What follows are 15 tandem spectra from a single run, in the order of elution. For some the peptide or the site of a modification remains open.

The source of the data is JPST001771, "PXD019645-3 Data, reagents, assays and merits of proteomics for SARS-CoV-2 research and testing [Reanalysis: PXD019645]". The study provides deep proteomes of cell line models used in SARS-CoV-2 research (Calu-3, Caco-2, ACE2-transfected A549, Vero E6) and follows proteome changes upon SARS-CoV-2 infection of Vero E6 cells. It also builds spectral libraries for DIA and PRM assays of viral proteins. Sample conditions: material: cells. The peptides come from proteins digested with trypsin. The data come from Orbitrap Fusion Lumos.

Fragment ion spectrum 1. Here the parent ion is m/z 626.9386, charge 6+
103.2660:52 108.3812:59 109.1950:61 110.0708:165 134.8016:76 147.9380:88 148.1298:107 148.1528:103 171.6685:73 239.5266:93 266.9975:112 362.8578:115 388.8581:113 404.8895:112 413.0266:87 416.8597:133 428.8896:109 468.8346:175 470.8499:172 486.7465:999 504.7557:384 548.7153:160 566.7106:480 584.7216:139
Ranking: no peptide assigned

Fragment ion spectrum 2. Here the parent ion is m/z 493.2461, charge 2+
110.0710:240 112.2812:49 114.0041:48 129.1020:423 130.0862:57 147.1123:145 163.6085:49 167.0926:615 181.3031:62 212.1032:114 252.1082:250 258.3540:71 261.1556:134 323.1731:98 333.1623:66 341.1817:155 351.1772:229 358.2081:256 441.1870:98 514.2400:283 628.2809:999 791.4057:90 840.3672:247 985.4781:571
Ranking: no confident match

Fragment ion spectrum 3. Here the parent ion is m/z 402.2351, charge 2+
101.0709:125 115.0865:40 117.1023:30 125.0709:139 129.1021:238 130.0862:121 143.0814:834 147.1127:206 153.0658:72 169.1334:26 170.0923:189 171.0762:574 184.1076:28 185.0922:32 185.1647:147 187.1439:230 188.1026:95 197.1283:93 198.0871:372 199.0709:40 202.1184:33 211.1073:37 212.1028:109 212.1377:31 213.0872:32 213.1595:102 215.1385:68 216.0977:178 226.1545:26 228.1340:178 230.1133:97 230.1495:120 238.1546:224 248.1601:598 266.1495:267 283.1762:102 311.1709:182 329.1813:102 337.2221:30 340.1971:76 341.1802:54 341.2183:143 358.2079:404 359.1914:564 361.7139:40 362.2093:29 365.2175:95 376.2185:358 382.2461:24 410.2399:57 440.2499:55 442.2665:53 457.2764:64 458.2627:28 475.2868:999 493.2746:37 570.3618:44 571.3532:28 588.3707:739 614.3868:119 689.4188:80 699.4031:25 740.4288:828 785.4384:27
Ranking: {"SQLQVTK": "60%"}
Assigned peaks:
475.2868,y4
588.3707,y5
248.1601,y2
198.0871,b2-H2O
129.1021,y1-H2O
147.1127,y1
311.1709,b3-H2O
216.0977,b2
341.2183,internal LQV
101.0709,imm(Q)
130.0862,y1-NH3
230.1495,y2-H2O
329.1813,b3
188.1026,a2
457.2764,y4-H2O
442.2665,internal LQVT
570.3618,y5-H2O
199.0709,b2-NH3
458.2627,y4-NH3
699.4031,y6-NH3

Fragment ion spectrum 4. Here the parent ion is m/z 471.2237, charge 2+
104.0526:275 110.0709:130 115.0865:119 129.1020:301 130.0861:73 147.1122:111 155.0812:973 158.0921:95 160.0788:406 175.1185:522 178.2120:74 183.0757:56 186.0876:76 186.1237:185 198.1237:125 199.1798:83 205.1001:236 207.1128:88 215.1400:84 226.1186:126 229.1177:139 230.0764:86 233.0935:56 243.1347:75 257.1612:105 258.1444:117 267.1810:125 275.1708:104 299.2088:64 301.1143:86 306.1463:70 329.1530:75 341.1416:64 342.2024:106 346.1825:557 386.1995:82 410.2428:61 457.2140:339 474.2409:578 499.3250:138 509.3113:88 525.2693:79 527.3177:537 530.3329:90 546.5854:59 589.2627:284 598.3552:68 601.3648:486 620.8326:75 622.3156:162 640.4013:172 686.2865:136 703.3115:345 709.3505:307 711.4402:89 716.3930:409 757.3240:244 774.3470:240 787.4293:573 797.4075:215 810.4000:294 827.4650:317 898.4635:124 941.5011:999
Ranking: {"MTSFAEQK": "85%"}
Assigned peaks:
709.3505,y6
129.1020,y1-H2O
810.4000,y7
104.0526,imm(M)
205.1001,a2
622.3156,y5
258.1444,y2-NH3
147.1122,y1
257.1612,y2-H2O
275.1708,y2
386.1995,y3-H2O
130.0861,y1-NH3
233.0935,b2

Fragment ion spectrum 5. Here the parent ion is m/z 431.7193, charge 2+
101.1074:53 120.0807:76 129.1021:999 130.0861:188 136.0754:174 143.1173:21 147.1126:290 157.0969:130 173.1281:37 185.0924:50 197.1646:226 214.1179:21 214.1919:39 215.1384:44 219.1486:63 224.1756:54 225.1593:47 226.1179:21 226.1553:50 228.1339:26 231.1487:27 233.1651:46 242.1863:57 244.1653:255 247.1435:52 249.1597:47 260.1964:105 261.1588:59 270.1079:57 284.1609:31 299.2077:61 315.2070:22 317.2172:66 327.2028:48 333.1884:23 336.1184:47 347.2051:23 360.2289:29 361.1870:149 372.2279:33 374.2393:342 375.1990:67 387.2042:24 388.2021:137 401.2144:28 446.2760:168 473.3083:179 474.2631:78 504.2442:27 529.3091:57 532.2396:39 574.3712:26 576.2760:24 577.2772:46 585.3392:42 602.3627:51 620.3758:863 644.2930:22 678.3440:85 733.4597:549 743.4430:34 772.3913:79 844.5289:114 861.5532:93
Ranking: unassigned

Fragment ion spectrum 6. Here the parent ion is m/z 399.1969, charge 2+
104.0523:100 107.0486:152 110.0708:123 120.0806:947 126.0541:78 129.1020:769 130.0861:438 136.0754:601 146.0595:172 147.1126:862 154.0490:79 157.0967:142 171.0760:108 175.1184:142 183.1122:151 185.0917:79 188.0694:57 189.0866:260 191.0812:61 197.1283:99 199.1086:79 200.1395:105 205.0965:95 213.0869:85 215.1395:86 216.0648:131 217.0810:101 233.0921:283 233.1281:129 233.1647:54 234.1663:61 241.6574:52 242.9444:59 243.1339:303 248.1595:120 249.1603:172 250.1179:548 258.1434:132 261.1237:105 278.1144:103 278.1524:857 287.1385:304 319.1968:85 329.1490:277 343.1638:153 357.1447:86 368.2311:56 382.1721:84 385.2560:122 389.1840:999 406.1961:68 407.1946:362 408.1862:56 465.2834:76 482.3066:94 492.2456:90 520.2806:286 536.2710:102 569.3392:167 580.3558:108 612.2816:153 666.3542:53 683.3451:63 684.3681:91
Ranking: no peptide assigned

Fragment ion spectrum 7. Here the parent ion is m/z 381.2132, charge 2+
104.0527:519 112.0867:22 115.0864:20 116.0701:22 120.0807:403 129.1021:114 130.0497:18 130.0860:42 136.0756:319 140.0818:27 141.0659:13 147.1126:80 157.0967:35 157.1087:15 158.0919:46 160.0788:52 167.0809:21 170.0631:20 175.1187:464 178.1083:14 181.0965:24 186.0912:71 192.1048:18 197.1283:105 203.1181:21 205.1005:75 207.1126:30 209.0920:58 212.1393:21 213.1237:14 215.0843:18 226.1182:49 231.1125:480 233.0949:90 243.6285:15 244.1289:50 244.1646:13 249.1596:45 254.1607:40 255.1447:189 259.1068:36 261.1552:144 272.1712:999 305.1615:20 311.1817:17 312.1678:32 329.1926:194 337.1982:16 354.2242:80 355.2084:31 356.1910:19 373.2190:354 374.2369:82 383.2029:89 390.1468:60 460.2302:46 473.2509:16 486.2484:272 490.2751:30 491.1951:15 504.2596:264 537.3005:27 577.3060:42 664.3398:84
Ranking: unidentified

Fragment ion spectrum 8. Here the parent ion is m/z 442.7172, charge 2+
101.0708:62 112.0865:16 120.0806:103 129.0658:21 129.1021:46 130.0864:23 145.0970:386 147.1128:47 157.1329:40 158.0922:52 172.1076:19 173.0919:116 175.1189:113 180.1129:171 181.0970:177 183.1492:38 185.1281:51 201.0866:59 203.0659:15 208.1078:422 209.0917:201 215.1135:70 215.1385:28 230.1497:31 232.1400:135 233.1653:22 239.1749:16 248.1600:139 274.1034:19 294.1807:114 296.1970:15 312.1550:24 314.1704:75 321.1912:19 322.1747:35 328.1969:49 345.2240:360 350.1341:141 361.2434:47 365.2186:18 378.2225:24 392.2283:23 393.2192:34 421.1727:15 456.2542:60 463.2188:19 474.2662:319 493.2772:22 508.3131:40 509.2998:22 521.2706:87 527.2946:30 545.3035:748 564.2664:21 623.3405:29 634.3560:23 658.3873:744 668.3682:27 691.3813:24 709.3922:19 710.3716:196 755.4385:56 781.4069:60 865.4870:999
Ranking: unknown

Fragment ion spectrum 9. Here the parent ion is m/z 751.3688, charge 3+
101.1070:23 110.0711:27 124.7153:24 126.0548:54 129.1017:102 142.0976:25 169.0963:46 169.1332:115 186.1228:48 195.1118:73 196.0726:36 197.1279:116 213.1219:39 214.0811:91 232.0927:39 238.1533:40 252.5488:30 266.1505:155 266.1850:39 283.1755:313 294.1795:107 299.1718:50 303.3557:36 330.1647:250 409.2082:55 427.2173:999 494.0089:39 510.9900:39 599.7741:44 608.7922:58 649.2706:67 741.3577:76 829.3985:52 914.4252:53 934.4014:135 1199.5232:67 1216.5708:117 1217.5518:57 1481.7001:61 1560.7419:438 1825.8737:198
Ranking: {"GSSLPGKPTSPHNGQDPPAPPVD": "60%"}
Assigned peaks:
427.2173,y4
1560.7419,b16
283.1755,internal PGK
330.1647,y3
1825.8737,b19
266.1505,internal PPA
197.1279,internal PV
169.1332,internal PV-CO
294.1795,internal PPV
214.0811,b3-H2O
195.1118,internal PP
649.2706,internal PHNGQD
409.2082,y4-H2O
829.3985,b17²⁺
186.1228,internal GK
169.0963,internal PA
232.0927,b3
110.0711,imm(H)
101.1070,imm(K)

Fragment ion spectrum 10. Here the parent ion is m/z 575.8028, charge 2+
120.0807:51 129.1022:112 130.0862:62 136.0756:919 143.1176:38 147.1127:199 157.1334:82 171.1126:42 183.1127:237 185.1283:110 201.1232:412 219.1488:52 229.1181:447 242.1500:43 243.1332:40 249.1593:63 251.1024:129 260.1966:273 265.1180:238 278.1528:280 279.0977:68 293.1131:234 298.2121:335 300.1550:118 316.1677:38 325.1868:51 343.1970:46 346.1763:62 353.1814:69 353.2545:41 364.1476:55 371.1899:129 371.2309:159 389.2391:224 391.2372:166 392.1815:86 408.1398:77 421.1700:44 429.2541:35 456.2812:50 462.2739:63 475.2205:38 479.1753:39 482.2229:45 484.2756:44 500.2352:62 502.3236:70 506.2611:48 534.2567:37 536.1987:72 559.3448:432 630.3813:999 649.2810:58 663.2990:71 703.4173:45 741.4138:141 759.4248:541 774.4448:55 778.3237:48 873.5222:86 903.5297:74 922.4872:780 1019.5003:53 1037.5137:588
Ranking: no peptide assigned

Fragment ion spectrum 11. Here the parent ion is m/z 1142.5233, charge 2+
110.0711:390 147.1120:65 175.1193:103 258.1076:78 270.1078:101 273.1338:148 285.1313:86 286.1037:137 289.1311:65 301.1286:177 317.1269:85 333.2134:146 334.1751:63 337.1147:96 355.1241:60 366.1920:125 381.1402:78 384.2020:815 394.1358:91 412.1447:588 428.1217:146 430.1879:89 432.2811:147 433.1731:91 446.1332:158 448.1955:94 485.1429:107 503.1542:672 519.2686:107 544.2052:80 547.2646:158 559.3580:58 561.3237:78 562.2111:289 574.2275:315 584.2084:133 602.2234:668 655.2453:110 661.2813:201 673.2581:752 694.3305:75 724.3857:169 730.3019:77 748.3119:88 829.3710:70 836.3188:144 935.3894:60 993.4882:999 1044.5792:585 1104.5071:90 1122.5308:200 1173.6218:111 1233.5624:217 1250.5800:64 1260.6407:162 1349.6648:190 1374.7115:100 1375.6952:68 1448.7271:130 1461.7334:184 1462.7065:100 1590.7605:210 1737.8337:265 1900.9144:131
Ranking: unidentified

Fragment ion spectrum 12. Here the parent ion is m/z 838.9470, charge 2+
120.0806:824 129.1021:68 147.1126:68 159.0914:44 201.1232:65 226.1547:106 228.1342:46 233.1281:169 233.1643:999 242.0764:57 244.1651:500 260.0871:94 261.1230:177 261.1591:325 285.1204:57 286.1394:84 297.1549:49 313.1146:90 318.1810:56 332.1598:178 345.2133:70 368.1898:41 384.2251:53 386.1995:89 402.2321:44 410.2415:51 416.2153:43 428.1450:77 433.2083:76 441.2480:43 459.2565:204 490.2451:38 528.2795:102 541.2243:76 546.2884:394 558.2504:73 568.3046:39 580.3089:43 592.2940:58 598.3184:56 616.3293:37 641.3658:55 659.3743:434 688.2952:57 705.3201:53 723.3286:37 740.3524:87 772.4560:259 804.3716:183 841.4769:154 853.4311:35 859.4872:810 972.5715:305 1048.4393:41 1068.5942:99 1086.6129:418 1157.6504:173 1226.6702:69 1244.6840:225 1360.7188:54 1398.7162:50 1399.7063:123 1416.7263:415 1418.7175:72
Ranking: unidentified

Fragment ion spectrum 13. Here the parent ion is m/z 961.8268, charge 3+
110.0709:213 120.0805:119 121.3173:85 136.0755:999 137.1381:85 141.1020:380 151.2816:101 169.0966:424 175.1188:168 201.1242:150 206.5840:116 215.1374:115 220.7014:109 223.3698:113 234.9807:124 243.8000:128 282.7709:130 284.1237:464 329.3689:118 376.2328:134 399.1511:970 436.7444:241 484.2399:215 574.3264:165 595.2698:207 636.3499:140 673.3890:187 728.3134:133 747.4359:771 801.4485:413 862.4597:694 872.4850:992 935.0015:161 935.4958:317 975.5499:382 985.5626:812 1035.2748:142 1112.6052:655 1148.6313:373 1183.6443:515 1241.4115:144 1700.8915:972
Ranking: unidentified

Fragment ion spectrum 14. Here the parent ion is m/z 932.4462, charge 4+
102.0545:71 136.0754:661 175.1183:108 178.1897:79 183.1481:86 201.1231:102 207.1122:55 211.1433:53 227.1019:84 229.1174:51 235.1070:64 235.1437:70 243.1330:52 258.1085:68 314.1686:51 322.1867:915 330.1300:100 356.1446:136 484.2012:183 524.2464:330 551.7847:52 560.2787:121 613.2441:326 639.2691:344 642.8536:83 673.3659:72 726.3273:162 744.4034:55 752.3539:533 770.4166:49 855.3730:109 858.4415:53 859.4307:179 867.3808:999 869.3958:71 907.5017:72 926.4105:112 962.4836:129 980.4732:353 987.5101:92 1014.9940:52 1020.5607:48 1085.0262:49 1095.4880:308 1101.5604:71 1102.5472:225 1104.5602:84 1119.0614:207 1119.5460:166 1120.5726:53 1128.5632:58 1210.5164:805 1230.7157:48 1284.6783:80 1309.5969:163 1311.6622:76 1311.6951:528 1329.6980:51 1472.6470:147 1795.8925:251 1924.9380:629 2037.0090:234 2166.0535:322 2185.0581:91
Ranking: {"QPTLHIADKDPIPEEQELEAYVDDIDIDSDFR": "90%"}
Assigned peaks:
867.3808,y7
322.1867,y2
1210.5164,y10
136.0754,imm(Y)
1924.9380,b17-NH3
752.3539,y6
1311.6951,b12-H2O
980.4732,y8
639.2691,y5
524.2464,y4
613.2441,internal PEEQE
2166.0535,b19-H2O
1095.4880,y9
1795.8925,b16-NH3
2037.0090,b18-H2O
1102.5472,b10-NH3
1119.0614,b20-H2O²⁺
484.2012,internal PEEQ
859.4307,b8-NH3
1119.5460,b20-NH3²⁺
1309.5969,y11
726.3273,internal PEEQEL
1472.6470,y12
356.1446,internal PEE
962.4836,b17-H2O²⁺
560.2787,b5-NH3
175.1183,y1
201.1231,internal DI-CO
330.1300,internal VDD
987.5101,b9-NH3
183.1481,internal PI-CO
227.1019,internal PE
673.3659,b6-NH3
102.0545,imm(E)
1101.5604,b10-H2O
258.1085,internal EQ
235.1070,internal AY
207.1122,internal AY-CO
744.4034,b7-NH3
211.1433,internal PI
858.4415,b8-H2O
243.1330,internal EL
551.7847,b10-NH3²⁺
1329.6980,b12
229.1174,internal DI
314.1686,internal LEA

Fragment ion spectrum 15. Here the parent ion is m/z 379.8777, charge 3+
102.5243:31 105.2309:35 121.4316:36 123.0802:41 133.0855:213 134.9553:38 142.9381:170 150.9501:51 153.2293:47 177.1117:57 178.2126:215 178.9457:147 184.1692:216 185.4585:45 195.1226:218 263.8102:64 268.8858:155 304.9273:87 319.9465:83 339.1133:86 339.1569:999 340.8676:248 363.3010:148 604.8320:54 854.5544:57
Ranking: unassigned